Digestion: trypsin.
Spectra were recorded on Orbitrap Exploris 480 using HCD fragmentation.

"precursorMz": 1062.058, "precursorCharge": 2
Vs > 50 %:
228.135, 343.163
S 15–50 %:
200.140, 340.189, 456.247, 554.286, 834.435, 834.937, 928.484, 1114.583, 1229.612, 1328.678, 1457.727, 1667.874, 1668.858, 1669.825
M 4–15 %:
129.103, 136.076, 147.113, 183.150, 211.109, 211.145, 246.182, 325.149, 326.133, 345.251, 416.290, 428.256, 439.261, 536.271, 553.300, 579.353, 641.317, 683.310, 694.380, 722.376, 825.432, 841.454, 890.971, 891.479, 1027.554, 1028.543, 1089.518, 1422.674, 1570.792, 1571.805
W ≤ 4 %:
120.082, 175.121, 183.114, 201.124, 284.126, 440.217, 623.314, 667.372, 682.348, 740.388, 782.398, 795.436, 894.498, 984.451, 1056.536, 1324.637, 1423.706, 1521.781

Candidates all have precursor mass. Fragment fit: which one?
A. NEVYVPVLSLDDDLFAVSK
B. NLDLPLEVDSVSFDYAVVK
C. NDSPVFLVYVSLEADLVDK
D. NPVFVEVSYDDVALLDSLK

The answer is B, NLDLPLEVDSVSFDYAVVK.

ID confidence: 0.99
Peaks accounted for: 120.082 [F immonium], 129.103 [y1-18], 136.076 [Y immonium], 147.113 [y1], 183.150 [LP-28 internal], 200.140 [a2], 211.109 [b2-17], 211.145 [LP internal], 228.135 [b2], 246.182 [y2], 325.149 [b3-18], 326.133 [b3-17], 340.189 [PLE internal], 343.163 [b3], 345.251 [y3], 416.290 [y4], 428.256 [a4], 439.261 [LDLP internal], 456.247 [b4], 536.271 [b5-17], 553.300 [b5], 554.286 [PLEVD internal], 579.353 [y5], 641.317 [PLEVDS internal], 694.380 [y6], 795.436 [b7], 825.432 [y15-18^2], 834.435 [y15^2], 834.937 [y15^2 M+1], 841.454 [y7], 890.971 [y16^2], 891.479 [y16^2 M+1], 894.498 [b8], 928.484 [y8], 1027.554 [y9], 1114.583 [y10], 1229.612 [y11], 1328.678 [y12], 1457.727 [y13], 1570.792 [y14], 1571.805 [y14 M+1], 1667.874 [y15]